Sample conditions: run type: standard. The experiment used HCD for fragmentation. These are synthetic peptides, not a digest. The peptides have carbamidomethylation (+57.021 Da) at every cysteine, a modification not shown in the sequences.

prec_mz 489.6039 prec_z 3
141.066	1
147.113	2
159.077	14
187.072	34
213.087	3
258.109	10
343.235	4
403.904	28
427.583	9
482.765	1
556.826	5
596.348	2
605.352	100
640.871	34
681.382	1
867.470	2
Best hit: DAAPSQRDGLLPVK (0.90)
PTMs: none | Chemical formula: C63H107N19O21 | Calculated monoisotopic mass: 1465.7889 Da | Error: +0.7 ppm | Intensity explained: 96% | Observed mass: 1465.790 Da | Order not fixed by the main ion series: D1-A2, S5-L11, P12-V13
Peak assignments: 147.113 is y1, 159.077 is a2, 187.072 is b2, 258.109 is b3, 343.235 is y3, 403.904 is y11(3+), 427.583 is y12(3+), 556.826 is y10(2+), 596.348 is y11-H2O(2+), 605.352 is y11(2+), 640.871 is y12(2+)